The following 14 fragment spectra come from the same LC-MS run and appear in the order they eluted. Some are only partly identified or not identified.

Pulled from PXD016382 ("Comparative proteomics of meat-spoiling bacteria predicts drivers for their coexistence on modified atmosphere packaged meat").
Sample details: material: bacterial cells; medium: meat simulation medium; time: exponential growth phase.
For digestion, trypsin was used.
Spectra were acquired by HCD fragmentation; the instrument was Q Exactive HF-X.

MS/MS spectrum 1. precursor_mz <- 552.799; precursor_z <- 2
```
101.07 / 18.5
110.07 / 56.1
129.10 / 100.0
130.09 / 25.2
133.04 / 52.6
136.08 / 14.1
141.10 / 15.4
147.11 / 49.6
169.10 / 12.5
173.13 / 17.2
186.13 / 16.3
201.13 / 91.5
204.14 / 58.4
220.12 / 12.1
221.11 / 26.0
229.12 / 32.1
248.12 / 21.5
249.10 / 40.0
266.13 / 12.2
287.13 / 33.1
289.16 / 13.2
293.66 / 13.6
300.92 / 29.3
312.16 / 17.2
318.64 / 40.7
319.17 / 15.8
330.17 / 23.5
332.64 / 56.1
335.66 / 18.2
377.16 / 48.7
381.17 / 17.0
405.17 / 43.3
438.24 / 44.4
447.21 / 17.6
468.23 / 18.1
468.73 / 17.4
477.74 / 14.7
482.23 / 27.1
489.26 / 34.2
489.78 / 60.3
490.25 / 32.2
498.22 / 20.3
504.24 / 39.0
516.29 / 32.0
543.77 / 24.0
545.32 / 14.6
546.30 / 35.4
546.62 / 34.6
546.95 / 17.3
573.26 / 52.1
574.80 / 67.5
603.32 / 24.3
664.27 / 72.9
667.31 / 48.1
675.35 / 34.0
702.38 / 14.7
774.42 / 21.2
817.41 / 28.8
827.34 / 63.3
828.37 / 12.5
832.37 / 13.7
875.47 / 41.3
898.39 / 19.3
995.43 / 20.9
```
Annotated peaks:
y2 289.16
y4 546.30
y5 675.35
y6 774.42
y7 875.47
y7^2 438.24
b2 229.12
b3 330.17
b3-H2O 312.16
a2 201.13
Peptide candidates:
1. DITVEKENR with an M+1 precursor (confidence 0.98)
Formula: C45H78N14O18

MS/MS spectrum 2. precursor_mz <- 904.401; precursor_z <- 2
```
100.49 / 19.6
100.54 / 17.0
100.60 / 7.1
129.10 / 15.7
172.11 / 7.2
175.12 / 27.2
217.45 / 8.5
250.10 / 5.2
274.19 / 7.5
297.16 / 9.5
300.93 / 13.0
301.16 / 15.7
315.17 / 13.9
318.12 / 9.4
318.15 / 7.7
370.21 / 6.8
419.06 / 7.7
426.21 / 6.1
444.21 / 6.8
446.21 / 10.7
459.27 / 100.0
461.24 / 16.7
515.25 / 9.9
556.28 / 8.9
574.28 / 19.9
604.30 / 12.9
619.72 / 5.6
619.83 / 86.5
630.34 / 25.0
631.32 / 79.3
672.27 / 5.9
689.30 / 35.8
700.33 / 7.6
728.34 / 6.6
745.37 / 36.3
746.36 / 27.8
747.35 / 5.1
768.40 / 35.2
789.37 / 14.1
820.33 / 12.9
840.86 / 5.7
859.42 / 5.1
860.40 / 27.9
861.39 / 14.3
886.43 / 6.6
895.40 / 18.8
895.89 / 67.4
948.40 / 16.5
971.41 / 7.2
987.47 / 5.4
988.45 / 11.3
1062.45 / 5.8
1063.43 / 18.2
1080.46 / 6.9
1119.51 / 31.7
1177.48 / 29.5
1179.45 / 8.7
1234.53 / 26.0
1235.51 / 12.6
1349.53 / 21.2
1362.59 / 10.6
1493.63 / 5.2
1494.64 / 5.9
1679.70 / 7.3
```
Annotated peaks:
y1 175.12
y2 274.19
y4 459.27
y6 630.34
y15 1679.70
b3 301.16
b12 1349.53
p-H2O^2 895.40
p-NH3^2 895.89
Peptide candidates:
1. KGDMQDM(ox)QNNGNGQVR (confidence 0.35)
2. something else (confidence 0.65)

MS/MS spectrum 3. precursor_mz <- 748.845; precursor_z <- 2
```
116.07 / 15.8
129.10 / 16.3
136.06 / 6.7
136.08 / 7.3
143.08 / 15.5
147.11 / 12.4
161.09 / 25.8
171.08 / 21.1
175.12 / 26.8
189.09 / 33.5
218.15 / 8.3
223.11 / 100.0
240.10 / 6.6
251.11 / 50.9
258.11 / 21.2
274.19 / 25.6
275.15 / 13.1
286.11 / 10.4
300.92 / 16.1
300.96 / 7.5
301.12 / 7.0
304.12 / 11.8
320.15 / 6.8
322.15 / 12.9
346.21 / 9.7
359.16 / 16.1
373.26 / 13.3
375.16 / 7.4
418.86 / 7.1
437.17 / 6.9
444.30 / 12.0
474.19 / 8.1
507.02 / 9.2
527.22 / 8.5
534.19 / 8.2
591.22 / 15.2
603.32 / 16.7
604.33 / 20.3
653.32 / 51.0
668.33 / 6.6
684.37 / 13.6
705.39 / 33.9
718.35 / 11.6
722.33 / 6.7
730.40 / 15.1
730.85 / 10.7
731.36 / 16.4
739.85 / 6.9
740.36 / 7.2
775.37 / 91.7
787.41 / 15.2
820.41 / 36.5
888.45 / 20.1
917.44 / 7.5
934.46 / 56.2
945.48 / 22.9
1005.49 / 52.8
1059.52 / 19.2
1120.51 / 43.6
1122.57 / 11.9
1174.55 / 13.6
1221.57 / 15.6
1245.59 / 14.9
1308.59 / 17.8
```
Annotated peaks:
y1 175.12
y2 274.19
y3 373.26
y4 444.30
y5 604.33
y6 705.39
y7 820.41
y8 934.46
y9 1005.49
y10 1120.51
y11 1221.57
y12 1308.59
b2 189.09
y8-NH3 917.44
b2-H2O 171.08
b3-H2O 258.11
b4-H2O 359.16
b5-H2O 474.19
a2 161.09
p-H2O^2 739.85
STD-H2O internal 286.11
DAN internal 301.12
STD internal 304.12
STDA internal 375.16
Peptide candidates:
1. STSTDANDTC(cam)AVVR (confidence 0.99)
Formula: C57H97N19O26S

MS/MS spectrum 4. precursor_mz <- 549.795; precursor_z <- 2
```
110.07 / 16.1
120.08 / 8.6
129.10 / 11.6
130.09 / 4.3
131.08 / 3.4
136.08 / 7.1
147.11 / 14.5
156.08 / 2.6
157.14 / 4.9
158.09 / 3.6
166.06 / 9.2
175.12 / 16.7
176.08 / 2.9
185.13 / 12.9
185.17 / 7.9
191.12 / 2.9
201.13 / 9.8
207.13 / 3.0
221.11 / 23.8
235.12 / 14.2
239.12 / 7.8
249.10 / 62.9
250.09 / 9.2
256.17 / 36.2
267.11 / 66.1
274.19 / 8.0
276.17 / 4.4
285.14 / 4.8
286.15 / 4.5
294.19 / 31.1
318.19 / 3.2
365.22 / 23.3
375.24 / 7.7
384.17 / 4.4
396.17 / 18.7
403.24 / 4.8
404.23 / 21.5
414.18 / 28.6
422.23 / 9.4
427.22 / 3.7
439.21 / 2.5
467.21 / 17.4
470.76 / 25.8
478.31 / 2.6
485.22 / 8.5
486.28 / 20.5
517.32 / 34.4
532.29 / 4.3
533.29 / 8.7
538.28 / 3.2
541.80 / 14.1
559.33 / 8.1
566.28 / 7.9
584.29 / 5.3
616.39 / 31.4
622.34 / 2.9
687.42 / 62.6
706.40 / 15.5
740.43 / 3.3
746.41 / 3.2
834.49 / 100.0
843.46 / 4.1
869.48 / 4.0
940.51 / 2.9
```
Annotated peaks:
y1 175.12
y2 274.19
y3 403.24
y5 559.33
y6 706.40
y7 843.46
y7^2 422.23
y8 940.51
y8^2 470.76
y1-NH3 158.09
a2 131.08
imm. H 110.07
imm. F 120.08
Peptide candidates:
1. SAPHFGVEVR (confidence 0.90)
Formula: C49H75N15O14

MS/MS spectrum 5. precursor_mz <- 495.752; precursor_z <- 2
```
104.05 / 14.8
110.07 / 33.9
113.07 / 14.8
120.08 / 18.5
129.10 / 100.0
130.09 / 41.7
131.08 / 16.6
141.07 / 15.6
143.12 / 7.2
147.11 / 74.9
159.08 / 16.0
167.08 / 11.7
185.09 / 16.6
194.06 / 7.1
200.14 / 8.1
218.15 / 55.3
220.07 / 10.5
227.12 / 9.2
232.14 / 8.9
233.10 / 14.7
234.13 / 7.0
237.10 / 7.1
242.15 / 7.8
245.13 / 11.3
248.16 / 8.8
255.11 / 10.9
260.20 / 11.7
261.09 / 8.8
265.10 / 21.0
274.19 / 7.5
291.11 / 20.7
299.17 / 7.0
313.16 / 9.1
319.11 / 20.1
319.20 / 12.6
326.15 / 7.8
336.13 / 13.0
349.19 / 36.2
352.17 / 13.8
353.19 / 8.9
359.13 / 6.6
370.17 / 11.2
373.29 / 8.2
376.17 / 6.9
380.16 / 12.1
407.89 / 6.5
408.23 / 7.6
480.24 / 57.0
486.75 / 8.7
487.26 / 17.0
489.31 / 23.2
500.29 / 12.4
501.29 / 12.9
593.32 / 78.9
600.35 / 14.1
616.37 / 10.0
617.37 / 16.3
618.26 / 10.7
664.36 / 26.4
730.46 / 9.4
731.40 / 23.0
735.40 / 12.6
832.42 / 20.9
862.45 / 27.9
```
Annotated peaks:
y1 147.11
y2 218.15
y3 349.19
y4 480.24
y5 593.32
y6 664.36
y7 735.40
y8 832.42
b2 159.08
y1-H2O 129.10
y1-NH3 130.09
y2-H2O 200.14
b2-H2O 141.07
b5-H2O 380.16
a2 131.08
LM internal 245.13
N(-nh3)AAL internal 353.19
LMM internal 376.17
imm. M 104.05
Peptide candidates:
1. GTN(-nh3)AALMMAK (confidence 0.90)
Formula: C41H71N11O13S2

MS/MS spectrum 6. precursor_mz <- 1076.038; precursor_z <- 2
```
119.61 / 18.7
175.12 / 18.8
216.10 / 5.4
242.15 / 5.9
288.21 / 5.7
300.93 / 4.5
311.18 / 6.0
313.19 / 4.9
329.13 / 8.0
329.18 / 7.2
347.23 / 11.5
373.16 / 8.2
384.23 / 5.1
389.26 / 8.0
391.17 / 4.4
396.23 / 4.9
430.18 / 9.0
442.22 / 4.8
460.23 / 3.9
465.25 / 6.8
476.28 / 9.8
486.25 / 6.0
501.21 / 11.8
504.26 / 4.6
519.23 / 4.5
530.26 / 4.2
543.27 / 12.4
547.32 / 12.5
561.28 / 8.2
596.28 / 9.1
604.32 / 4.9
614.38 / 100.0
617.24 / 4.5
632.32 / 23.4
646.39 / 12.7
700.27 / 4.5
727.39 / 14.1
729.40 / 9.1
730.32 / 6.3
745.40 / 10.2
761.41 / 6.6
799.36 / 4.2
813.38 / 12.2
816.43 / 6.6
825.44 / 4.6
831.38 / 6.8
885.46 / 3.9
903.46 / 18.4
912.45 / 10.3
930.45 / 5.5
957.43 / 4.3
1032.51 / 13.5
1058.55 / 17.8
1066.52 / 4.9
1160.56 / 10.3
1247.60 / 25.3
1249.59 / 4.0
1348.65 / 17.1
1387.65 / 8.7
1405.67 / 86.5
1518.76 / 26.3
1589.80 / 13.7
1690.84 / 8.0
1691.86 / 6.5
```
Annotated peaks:
y1 175.12
y2 288.21
y3 389.26
y6 729.40
y7 816.43
y9 1032.51
y10 1160.56
y12 1348.65
y13 1405.67
y14 1518.76
y15 1589.80
y16 1690.84
b3 242.15
b5 460.23
b6 561.28
b7 632.32
b8 745.40
b10 903.46
b13 1247.60
y13-H2O 1387.65
b4-H2O 311.18
b5-H2O 442.22
b6-H2O 543.27
b8-H2O 727.39
b10-H2O 885.46
a7 604.32
SQ internal 216.10
SMTA internal 391.17
Peptide candidates:
1. GALSMTAIGTSQESSDPQTIR with an M+1 precursor (confidence 0.99)
Formula: C87H148N26O35S

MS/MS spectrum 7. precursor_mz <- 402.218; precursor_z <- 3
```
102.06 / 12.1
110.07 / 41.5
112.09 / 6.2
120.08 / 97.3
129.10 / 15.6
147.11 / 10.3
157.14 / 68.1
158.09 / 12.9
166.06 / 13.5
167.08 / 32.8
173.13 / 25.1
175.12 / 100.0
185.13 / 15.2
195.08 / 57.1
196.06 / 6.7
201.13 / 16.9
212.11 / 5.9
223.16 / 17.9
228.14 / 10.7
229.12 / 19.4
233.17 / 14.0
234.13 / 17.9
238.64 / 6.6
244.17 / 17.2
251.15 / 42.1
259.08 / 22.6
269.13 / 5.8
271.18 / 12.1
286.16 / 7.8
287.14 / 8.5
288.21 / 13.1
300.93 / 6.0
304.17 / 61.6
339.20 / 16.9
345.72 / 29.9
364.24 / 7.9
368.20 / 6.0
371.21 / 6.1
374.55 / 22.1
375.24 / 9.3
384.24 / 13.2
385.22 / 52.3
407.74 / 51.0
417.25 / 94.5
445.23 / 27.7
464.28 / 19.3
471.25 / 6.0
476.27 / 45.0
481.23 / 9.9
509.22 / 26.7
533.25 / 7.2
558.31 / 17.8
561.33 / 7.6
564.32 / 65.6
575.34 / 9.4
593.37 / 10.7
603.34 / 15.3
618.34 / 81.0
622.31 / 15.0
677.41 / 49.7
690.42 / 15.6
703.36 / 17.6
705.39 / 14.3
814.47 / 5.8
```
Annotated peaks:
y1 175.12
y2 304.17
y3 417.25
y4 564.32
y5 677.41
y6 814.47
y6^2 407.74
y7^2 464.28
y1-NH3 158.09
y2-H2O 286.16
y2-NH3 287.14
b2-H2O 259.08
b4-H2O 509.22
b5-H2O 622.31
a1 102.06
IH-CO internal 223.16
IH internal 251.15
IHL internal 364.24
imm. H 110.07
imm. R-NH3 112.09
imm. F 120.08
Peptide candidates:
1. EM(ox)IHLFIER with an M+1 precursor (confidence 0.99)
Formula: C54H86N14O15S

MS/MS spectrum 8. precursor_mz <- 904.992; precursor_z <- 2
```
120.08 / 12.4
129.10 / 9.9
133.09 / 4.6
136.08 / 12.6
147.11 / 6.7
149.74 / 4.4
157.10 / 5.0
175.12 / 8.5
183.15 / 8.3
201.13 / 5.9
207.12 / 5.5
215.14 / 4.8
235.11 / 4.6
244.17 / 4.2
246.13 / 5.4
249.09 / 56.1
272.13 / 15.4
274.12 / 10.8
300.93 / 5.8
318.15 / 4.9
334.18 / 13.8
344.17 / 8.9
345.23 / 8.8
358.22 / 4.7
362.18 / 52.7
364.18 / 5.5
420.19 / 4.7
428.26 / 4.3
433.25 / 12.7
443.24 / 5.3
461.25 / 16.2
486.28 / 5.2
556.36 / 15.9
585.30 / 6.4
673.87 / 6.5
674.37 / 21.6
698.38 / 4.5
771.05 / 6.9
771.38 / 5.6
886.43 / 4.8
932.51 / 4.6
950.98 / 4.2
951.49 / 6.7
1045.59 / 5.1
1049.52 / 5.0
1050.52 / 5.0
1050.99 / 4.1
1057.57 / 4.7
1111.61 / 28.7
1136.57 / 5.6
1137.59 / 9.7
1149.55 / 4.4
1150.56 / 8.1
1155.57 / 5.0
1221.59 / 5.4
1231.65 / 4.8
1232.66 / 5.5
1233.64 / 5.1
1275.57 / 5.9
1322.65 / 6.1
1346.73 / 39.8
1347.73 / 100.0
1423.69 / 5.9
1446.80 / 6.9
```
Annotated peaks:
y1 175.12
y3 345.23
y10 1136.57
y12 1346.73
y12^2 673.87
b2 249.09
b3 362.18
b4 461.25
y4-H2O 428.26
y8-H2O 932.51
y11-H2O 1231.65
y11-NH3 1232.66
b3-H2O 344.17
b4-H2O 443.24
a3 334.18
a4 433.25
imm. Y 136.08
y12^2 M+1 674.37
y12 M+1 1347.73
Peptide candidates:
1. M(ox)TLVPLGEQYNVTGIR with an M+2 precursor (confidence 0.75)
2. something else (confidence 0.25)

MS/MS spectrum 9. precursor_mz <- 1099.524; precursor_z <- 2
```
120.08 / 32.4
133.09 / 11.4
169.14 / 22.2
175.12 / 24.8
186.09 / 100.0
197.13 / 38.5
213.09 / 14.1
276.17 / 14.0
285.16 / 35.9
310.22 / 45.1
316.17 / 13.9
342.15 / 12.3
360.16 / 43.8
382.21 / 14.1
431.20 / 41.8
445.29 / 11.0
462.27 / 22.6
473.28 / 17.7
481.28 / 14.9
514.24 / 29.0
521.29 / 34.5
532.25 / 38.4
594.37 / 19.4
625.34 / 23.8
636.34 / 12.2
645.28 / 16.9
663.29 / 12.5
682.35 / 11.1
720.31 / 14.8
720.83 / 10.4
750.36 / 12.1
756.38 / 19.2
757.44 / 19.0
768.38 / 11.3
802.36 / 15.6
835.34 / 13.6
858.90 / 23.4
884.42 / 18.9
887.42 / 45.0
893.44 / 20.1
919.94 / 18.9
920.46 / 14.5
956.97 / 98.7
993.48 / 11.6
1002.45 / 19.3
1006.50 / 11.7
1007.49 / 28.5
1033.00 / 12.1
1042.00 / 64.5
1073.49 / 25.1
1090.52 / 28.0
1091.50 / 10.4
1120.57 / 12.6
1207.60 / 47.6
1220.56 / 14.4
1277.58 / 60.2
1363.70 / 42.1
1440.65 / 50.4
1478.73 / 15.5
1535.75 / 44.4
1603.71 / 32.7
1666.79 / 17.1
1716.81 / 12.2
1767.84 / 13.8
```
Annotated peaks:
y1 175.12
y2 276.17
y4 462.27
y5 625.34
y6 756.38
y7 893.44
y8 1007.49
y9 1120.57
y10 1207.60
y12 1363.70
y12^2 682.35
y13 1478.73
y14 1535.75
y14^2 768.38
y15 1666.79
y16 1767.84
y16^2 884.42
y17^2 919.94
y18^2 993.48
y19^2 1042.00
b2 213.09
b3 360.16
b4 431.20
b5 532.25
b6 663.29
b7 720.31
b8 835.34
y19-H2O^2 1033.00
b3-H2O 342.15
b5-H2O 514.24
b6-H2O 645.28
p-H2O^2 1090.52
PFA internal 316.17
imm. F 120.08
Peptide candidates:
1. DPFATMGN(deam)GVSLNHMYSVTR (confidence 0.99)
Formula: C94H144N26O31S2

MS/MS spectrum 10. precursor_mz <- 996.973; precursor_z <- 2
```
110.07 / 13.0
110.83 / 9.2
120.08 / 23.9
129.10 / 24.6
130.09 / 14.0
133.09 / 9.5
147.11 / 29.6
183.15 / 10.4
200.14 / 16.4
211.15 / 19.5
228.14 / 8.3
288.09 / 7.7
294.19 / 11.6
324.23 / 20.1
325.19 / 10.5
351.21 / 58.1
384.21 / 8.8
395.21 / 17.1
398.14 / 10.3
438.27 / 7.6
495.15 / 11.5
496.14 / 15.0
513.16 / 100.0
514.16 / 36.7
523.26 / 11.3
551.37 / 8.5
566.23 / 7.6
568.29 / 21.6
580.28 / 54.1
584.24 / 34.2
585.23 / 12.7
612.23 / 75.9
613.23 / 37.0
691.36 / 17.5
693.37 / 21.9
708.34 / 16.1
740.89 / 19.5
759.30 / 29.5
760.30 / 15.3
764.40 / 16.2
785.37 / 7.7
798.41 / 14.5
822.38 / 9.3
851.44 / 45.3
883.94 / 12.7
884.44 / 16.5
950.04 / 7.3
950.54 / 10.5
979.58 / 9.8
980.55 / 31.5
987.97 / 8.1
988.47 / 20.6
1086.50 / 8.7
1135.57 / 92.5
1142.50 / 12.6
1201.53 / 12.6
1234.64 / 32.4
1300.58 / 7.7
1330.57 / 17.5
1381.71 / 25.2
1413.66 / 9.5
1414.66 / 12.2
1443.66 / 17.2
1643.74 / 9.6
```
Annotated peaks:
y1 147.11
y2 294.19
y3 351.21
y5 523.26
y6 580.28
y7 693.37
y8 764.40
y9 851.44
y11 1135.57
y11^2 568.29
y12 1234.64
y13 1381.71
y13^2 691.36
y14^2 740.89
y15^2 798.41
y17^2 884.44
b4 398.14
b5 513.16
b6 612.23
b7 759.30
b10 1142.50
b12 1300.58
b13 1413.66
y1-H2O 129.10
y1-NH3 130.09
b5-H2O 495.15
b5-NH3 496.14
a6 584.24
p-H2O^2 987.97
p-NH3^2 988.47
IGG internal 228.14
GDD internal 288.09
FVH internal 384.21
imm. H 110.07
imm. F 120.08
b13 M+1 1414.66
Peptide candidates:
1. (pyro)-ENGDDVFVHFSAIGGDGFK (confidence 0.75)
2. something else (confidence 0.25)

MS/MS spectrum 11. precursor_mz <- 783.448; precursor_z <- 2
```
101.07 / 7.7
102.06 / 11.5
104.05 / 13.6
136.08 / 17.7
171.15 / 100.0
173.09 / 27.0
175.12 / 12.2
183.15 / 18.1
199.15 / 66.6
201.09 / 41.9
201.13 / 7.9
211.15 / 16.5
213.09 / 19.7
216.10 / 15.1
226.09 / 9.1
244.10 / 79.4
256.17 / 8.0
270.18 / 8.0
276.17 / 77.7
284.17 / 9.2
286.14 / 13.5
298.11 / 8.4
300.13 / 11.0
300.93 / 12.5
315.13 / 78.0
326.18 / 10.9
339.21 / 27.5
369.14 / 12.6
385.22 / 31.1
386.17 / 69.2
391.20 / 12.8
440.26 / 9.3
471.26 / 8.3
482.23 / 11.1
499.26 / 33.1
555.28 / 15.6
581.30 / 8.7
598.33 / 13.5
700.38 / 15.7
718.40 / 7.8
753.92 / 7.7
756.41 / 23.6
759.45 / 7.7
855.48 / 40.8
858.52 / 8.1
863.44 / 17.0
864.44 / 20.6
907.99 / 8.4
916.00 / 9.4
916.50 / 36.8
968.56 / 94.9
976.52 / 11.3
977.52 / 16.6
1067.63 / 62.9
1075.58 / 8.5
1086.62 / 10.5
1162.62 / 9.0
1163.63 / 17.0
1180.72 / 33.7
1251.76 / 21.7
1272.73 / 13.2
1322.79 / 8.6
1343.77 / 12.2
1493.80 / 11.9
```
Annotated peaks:
y1 175.12
y2 276.17
y3 391.20
y6 756.41
y7 855.48
y8 968.56
y9 1067.63
y10 1180.72
y11 1251.76
y12 1322.79
b2 244.10
b3 315.13
b4 386.17
b5 499.26
b6 598.33
b2-H2O 226.09
b3-NH3 298.11
b4-NH3 369.14
b5-NH3 482.23
b6-NH3 581.30
a2 216.10
a5 471.26
EA-CO internal 173.09
EA internal 201.09
AAL internal 256.17
imm. E 102.06
Peptide candidates:
1. NEAALVLVH(ox)VIDTR (confidence 0.70)
2. something else (confidence 0.30)

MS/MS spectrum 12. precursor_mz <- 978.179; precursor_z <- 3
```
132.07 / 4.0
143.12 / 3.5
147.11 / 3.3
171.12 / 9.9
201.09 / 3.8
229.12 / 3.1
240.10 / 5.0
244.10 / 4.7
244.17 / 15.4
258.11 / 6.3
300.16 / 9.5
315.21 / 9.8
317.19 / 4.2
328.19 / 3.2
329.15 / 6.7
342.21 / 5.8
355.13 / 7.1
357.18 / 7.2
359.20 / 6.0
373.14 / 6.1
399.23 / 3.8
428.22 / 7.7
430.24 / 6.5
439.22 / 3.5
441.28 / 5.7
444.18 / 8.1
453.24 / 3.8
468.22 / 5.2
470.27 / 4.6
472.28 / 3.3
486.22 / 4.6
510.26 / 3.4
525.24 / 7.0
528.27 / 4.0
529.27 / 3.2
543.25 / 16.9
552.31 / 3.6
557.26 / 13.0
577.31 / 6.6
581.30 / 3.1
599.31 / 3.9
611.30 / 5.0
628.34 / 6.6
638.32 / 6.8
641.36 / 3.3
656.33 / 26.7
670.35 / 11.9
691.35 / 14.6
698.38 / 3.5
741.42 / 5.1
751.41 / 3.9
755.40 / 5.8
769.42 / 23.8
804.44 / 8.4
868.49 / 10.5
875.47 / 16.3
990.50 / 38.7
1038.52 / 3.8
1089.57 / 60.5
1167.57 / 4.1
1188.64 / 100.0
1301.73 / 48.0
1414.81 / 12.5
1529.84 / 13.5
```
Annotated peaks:
y1 147.11
b3 244.10
b4 357.18
b5 470.27
b7 628.34
y3-NH3 315.21
Peptide candidates:
1. GGEIIASGTPEEVANNPKSLTGDYLSGKK (confidence 0.55)
2. something else (confidence 0.45)

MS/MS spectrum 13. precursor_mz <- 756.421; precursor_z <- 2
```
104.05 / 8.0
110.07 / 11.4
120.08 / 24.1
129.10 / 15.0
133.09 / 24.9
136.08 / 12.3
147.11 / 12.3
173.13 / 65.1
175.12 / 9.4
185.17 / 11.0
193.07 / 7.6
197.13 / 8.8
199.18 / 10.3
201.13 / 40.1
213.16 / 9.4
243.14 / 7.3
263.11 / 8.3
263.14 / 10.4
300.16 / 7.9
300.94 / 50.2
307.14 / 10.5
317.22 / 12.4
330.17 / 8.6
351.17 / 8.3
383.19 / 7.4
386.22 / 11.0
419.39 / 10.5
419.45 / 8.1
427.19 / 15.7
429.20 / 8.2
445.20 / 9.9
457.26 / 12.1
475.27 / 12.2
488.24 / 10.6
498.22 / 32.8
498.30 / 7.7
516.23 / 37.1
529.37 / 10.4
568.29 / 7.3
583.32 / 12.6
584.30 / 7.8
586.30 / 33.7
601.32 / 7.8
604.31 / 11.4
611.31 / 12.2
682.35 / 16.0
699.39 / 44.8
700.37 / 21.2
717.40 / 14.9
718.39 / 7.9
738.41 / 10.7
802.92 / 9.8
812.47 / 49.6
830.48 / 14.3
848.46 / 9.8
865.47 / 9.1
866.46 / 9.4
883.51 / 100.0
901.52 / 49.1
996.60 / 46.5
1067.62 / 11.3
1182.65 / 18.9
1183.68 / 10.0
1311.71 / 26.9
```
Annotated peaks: none
Peptide candidates: unknown

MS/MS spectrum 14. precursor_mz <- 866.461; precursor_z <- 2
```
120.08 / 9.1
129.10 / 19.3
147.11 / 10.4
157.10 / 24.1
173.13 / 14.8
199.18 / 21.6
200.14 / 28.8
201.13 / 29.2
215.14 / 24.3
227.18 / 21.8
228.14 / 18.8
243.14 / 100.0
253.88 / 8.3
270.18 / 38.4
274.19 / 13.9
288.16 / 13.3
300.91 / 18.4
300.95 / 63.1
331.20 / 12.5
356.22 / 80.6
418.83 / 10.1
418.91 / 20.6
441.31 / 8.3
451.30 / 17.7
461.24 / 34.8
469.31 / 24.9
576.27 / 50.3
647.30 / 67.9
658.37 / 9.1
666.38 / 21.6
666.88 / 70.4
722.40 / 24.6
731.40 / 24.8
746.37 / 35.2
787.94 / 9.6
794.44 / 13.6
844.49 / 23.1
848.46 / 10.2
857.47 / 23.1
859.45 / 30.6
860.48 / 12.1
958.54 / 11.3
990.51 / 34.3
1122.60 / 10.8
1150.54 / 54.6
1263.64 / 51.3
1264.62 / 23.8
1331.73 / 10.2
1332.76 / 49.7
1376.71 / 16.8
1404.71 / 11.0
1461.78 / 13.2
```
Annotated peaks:
y1 147.11
y4 461.24
y5 576.27
y6 647.30
y7 746.37
y8 859.45
y9 990.51
y10 1150.54
y11 1263.64
y12 1376.71
b2 243.14
b3 356.22
b4 469.31
y1-H2O 129.10
b4-H2O 451.30
a2 215.14
a4 441.31
p-H2O^2 857.47
LL-CO internal 199.18
LL internal 227.18
Peptide candidates:
1. ELLILC(cam)MLVAN(deam)GQEK (confidence 0.99)
Formula: C75H130N18O24S2